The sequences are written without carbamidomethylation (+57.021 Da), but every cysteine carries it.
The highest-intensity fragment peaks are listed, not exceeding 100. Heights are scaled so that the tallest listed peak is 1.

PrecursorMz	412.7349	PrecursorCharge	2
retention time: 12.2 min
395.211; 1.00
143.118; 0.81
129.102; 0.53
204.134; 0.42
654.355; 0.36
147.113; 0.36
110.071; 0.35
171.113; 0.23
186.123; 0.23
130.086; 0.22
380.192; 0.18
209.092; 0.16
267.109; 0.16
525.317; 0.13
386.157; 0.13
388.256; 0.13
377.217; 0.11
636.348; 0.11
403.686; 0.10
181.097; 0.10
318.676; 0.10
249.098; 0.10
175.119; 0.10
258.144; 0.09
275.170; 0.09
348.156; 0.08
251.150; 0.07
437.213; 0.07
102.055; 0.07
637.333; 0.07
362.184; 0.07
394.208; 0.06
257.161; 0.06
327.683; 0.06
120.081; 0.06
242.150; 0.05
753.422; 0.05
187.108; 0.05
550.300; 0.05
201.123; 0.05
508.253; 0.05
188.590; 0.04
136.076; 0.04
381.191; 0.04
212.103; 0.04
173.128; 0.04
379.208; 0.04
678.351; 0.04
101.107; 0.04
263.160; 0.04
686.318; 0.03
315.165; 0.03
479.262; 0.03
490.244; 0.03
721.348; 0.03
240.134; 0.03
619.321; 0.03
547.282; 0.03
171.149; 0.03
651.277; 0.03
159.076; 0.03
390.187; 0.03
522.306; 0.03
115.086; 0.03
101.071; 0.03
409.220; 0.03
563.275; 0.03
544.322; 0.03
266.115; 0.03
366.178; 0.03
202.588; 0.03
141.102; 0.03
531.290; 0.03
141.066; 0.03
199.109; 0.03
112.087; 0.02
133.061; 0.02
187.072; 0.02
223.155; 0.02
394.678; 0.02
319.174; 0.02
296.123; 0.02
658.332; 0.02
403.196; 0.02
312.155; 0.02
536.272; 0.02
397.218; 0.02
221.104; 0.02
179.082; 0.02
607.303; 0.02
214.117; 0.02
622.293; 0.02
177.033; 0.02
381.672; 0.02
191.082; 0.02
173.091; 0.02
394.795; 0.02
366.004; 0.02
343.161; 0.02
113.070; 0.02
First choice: AVEHLQK
Probability correct: 99%
Other possibilities: none found
Modified residues: none
Elemental formula: C36H61N11O11
Monoisotopic mass: 823.4552 Da
Intensity explained: 53%
Bond coverage: 6 of 6
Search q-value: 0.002
Source protein: Apolipoprotein A-IV (APOA4, P06727)
Taxon: Homo sapiens
Precursor neutral mass: 823.455 Da
Residues the ladder does not order: none
Ion assignments: 143.12 a2, 129.10 y1-H2O, 654.36 y5, 147.11 y1, 110.07 immonium H, 171.11 b2, 130.09 y1-NH3, 380.19 internal-EHL, 525.32 y4, 388.26 y3, 377.22 y6++, 636.35 y5-H2O, 318.68 y5-H2O++, 258.14 y2-NH3, 275.17 y2, 437.21 b4, 102.06 immonium E, 637.33 y5-NH3, 362.18 internal-EHL-H2O, 257.16 y2-H2O, 327.68 y5++, 753.42 y6, 550.30 b5, 508.25 internal-EHLQ, 379.21 internal-HLQ, 678.35 b6, 101.11 immonium K, 263.16 y4++, 479.26 internal-VEHL, 522.31 a5, 101.07 immonium Q, 409.22 a4, 366.18 internal-VEH, 319.17 y5-NH3++

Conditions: This one is from Homo sapiens. Round-robin benchmarking of clinical proteomics workflows: six laboratories analysed the same pooled human plasma and cerebrospinal fluid samples with their own best-practice sample preparation and LC-MS setups, in two rounds before and after sharing protocols. Workflows were compared for identifications, data completeness, retention time and quantitative precision, and inter-laboratory reproducibility. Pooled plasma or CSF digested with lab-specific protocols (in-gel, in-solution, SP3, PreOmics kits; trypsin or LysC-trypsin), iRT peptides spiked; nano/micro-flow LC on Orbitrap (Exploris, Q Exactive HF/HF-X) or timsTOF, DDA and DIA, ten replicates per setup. The digestion used trypsin. Fragment ions were generated by HCD.